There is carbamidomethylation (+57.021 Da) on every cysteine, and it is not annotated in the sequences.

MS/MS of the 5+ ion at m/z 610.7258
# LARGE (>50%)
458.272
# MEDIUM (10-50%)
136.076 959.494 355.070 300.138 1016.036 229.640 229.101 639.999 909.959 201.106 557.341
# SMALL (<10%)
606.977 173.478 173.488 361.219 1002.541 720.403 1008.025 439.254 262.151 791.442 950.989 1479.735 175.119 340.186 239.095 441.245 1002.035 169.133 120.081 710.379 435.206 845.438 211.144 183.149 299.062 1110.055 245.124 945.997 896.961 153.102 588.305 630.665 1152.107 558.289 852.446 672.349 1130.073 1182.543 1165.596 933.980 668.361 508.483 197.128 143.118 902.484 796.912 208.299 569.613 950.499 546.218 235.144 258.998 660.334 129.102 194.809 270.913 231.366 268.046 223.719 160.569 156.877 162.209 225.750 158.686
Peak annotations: 136.076 [imm Y], 169.133 [internal VP-CO], 175.119 [y1], 183.149 [internal IP-CO], 197.128 [internal VP], 201.106 [internal PM-CO], 211.144 [internal IP], 229.101 [internal PM], 229.640 [y4++], 245.124 [y2-NH3], 262.151 [y2], 300.138 [internal PMA], 340.186 [internal PIE], 361.219 [y3], 439.254 [internal PIEV], 441.245 [y4-NH3], 458.272 [y4], 557.341 [y5], 558.289 [b5], 606.977 [b16+++], 639.999 [b17+++], 672.349 [y12-NH3++], 720.403 [y6], 791.442 [y7], 845.438 [b15++], 909.959 [b16++], 950.989 [b17-NH3++], 959.494 [b17++], 1016.036 [b18++], 1130.073 [b20++], 1165.596 [b21++], 1479.735 [b13]
Interpretation: DSKNLGDQWHKGIPIEVIPMAYVPVSR
Probability: 99%
Mods: none
Intensity explained: 70%
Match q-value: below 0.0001
Protein: Ribose-5-phosphate isomerase (RPIA, P49247)
Location: 201-227
Species: Homo sapiens
Observed mass: 3048.593 Da
Stretches of unproven order: D1-L5, G6-I13, P14-I15, P19-M20

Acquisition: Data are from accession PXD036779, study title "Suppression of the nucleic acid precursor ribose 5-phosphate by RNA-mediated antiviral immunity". In terms of species, the sample is from Homo sapiens. The study asks how the antiviral kinase PKR changes host glucose metabolism, and proposes that it phosphorylates and inhibits ribose 5-phosphate isomerase A (RPIA). In this proteomics part, split-Venus-tagged RPIA was co-expressed in PKR-suppressed HEK293 cells with either wild-type PKR or kinase-dead PKR (K296R). Complexes were captured by GFP-Trap to map phosphorylated residues. Recorded for this sample: strain: HEK293 (PKR suppressed); material: cells; time: 48 h after transfection; extract: GFP-Trap pull-down, tryptic digest. Digestion of the proteins employed trypsin. Run on Orbitrap Fusion.